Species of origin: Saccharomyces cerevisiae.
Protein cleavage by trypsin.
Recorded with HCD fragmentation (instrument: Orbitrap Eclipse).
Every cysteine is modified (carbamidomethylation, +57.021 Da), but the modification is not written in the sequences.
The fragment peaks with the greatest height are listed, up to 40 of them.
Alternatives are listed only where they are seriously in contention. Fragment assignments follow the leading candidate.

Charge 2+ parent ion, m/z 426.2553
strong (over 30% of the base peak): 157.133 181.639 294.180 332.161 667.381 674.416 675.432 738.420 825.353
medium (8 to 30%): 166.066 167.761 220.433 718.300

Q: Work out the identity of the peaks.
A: 294.18 (y2 +FK), 667.38 (y5 +M(ox)LI), 738.42 (y6 +A), 332.16 (b3 +LAM(ox)), 157.13 (a2)

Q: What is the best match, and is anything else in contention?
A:
* LAM(ox)LIFK (prob. 0.99)

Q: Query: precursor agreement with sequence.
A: Theoretical m/z = 426.2566, thus error = -3.1 ppm.

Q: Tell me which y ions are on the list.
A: y2, y5 and y6.

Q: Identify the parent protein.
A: Intermembrane lipid transfer protein VPS13 (VPS13, Q07878), residues 1668 to 1674.

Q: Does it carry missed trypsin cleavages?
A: Missed sites: 0.